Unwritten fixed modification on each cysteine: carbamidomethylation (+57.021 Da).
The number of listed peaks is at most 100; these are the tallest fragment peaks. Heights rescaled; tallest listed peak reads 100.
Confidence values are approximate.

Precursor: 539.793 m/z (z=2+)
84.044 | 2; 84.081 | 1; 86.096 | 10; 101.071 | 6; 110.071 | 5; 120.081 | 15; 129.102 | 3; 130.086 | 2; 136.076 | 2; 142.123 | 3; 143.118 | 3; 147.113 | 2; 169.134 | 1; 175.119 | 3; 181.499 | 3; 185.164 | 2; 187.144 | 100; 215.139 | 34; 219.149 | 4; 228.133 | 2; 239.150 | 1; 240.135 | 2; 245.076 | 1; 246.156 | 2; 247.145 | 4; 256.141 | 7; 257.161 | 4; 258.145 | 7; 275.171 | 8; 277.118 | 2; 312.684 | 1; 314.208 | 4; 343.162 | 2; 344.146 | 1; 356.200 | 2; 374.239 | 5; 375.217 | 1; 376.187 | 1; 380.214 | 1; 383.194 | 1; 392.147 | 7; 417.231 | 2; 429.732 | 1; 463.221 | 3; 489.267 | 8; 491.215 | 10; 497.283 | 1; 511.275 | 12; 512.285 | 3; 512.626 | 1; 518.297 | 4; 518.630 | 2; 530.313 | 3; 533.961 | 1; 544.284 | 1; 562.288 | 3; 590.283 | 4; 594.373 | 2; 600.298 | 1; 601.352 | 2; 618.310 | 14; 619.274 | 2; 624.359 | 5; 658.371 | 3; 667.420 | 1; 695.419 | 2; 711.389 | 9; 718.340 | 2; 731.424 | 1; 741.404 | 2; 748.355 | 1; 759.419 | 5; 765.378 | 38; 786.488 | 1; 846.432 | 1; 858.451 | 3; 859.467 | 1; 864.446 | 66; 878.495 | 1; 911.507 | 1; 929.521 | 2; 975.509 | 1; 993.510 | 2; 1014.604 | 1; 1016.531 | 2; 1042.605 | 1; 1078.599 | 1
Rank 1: TIVFEDVQK
Estimated confidence: 99%
Also possible: none close
Elemental formula: C49H79N11O16
Explained intensity: 73%
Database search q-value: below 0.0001
Protein match: Uncharacterized protein (TGME49_314080, A0A125YNQ9)
Position in protein: 127-135
Species: Toxoplasma gondii
Peak labels:
m/z 84.04: imm. E-H2O
m/z 84.08: imm. K-NH3
m/z 86.10: imm. L/I
m/z 101.07: imm. Q
m/z 120.08: imm. F
m/z 129.10: y1-H2O
m/z 130.09: y1-NH3
m/z 147.11: y1
m/z 187.14: a2
m/z 215.14: b2
m/z 219.15: int VF-CO
m/z 228.13: int VQ
m/z 245.08: int ED
m/z 247.15: int VF
m/z 257.16: y2-H2O
m/z 258.15: y2-NH3
m/z 275.17: y2
m/z 277.12: int FE
m/z 314.21: b3
m/z 343.16: int DVQ
m/z 344.15: int EDV
m/z 374.24: y3
m/z 376.19: int VFE
m/z 383.19: y6^2
m/z 392.15: int FED
m/z 489.27: y4
m/z 491.22: int VFED
m/z 600.30: y5-H2O
m/z 618.31: y5
m/z 748.36: y6-NH3
m/z 765.38: y6
m/z 846.43: y7-H2O
m/z 864.45: y7
Likely interfering peptide: RLM[+15.9949]LAGTFSLHQAR (3+), giving y1 175.12, y2 246.16, b3 417.23, y4 511.28, b4 530.31, b5 601.35, y5 624.36, b6 658.37, y6 711.39, b7 759.42, y9 1016.53

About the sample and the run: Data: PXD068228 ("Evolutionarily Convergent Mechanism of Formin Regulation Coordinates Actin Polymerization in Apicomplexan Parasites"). Sample: Toxoplasma gondii ME49. The sample: strain: ME49; extract: in-gel tryptic digest. The proteins underwent trypsin digestion. The instrument used was Orbitrap Eclipse.